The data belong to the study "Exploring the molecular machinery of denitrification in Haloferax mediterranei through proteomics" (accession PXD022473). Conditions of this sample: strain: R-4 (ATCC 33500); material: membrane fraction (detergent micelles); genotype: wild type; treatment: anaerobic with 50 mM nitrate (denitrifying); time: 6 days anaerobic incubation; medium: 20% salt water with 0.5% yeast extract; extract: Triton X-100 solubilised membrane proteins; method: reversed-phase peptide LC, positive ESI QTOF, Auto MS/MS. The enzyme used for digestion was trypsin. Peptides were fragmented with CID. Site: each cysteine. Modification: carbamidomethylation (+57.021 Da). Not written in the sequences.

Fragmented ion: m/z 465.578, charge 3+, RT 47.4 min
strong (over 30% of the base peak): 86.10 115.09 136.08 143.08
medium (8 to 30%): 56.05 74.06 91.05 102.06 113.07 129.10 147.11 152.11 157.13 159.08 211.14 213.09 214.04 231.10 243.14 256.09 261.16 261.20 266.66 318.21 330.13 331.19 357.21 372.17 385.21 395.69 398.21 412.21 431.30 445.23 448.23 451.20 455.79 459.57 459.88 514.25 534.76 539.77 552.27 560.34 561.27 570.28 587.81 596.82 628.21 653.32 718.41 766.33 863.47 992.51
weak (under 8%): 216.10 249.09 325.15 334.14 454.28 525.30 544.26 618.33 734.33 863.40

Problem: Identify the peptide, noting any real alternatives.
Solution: AAIEEYGTELK[+43.0058]K (confidence 0.90)

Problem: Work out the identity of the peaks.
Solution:
86.10	Imm-L/I
143.08	b2
115.09	a2
136.08	Imm-Y
102.06	Imm-E
514.25	b5
147.11	y1
74.06	y1++
718.41	y6
318.21	y2
431.30	y3
231.10	int. TE
372.17	int. IEE
331.19	y5++
570.28	y9++
129.10	y1-H2O
459.57	precursor-H2O+++
560.34	y4
385.21	b4
159.08	int. GT
863.47	y7-H2O
561.27	y9-H2O++
213.09	int. TE-H2O
357.21	a4
992.51	y8-H2O
734.33	b7

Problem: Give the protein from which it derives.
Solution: ABC transporter substrate-binding protein (oppA, I3R270), residues 212 to 223.